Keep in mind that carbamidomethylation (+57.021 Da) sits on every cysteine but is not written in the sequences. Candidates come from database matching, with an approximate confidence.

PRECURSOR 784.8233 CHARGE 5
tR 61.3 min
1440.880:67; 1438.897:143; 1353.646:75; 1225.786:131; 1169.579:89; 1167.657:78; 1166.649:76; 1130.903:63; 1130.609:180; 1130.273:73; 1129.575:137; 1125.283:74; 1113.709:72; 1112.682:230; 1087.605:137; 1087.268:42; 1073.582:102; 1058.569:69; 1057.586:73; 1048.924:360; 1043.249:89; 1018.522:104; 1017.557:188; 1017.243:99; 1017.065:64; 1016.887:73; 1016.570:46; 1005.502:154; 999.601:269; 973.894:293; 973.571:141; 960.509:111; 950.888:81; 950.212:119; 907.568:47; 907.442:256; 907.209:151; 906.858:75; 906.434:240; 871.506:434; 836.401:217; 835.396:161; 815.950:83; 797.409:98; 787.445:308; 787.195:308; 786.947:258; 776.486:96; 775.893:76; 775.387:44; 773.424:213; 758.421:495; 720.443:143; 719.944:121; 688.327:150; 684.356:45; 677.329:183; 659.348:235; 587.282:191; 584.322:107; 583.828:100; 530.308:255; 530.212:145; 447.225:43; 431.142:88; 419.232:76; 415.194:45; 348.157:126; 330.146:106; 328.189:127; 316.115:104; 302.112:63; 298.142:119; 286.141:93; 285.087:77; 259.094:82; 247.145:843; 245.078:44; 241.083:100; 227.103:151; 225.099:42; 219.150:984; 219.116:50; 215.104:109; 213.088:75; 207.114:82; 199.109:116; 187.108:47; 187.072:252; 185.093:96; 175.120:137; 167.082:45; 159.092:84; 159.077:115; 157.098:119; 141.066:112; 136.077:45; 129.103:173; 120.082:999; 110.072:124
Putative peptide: VFVGEEDPEAESVTLRVTGESHIGGVLLKIVEQINR - fairly high
Elemental formula: C172H283N47O57
Monoisotopic mass: 3919.0691 Da
Error: +2.8 ppm
Matched intensity: 54%
From protein: Fermitin family homolog 3 (FERMT3, Q86UX7)
Organism: Homo sapiens
Observed mass: 3919.080 Da
Peak identities:
175.120  y1
530.308  y4
659.348  y5
758.421  y6
871.506  y7
999.601  y8
1112.682  y9
1438.897  y13
719.944  y13++
776.486  y14++
906.858  y25+++
1016.570  y28+++
1048.924  y29+++
1087.268  y30+++
1130.273  y31+++
247.145  b2
219.150  a2
129.103  internal-VG-CO
141.066  internal-TG-H2O
157.098  internal-VG
159.077  internal-TG
185.093  internal-DP-CO
187.072  internal-GE
187.108  internal-SV
199.109  internal-PE-CO
213.088  internal-DP
225.099  internal-SH
227.103  internal-PE
241.083  internal-EE-H2O
245.078  internal-ED
259.094  internal-EE
286.141  internal-VGE
298.142  internal-PEA
316.115  internal-GEE
431.142  internal-GEED
110.072  imm H
120.082  imm F
720.443  y13++ M+1
1087.605  y30+++ M+1
1130.609  y31+++ M+1

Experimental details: In terms of species, the sample is from Homo sapiens. Protease for the digest: trypsin. How were the ions fragmented? By HCD.